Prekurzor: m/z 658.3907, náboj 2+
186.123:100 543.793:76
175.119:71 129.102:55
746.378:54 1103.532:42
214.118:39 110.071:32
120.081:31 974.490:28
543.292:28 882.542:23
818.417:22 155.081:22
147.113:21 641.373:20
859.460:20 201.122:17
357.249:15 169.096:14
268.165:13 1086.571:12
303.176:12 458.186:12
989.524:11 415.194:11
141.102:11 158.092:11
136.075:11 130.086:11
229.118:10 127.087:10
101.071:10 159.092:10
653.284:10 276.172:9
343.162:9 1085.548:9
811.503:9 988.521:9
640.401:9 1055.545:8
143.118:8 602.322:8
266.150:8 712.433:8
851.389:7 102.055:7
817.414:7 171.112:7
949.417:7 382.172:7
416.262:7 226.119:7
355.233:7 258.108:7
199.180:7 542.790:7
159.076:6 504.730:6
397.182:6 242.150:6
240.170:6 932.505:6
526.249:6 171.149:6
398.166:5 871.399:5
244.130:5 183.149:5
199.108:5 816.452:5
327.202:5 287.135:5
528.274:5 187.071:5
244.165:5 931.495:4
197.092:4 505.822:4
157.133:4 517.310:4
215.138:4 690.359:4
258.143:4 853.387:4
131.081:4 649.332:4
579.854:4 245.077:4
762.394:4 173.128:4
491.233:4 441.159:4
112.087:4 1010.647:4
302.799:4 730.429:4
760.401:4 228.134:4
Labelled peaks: {"101.071": "Imm-Q", "120.081": "Imm-F", "129.102": "y1-H2O", "130.086": "y1-NH3", "131.081": "a2", "147.113": "y1", "159.076": "b2", "357.249": "y3", "505.822": "y9²⁺", "712.433": "y6", "811.503": "y7", "882.542": "y8"}
Top candidate: SAFKAVLNQPLK - 90%
Formula: C61H102N16O16 | Calculated monoisotopic mass: 1314.7660 Da | Share of listed intensity explained: 15% | Bond coverage: 7 of 11 | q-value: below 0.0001 | Precursor neutral mass: 1314.767 Da | Order not fixed by the main ion series: S1-A2, L7-Q9, P10-L11

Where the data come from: The sample originates from Mus musculus. Sample conditions: strain: C57BL/6; material: jejunum enterocytes. The enzyme used for digestion was trypsin. Fragmentation | HCD.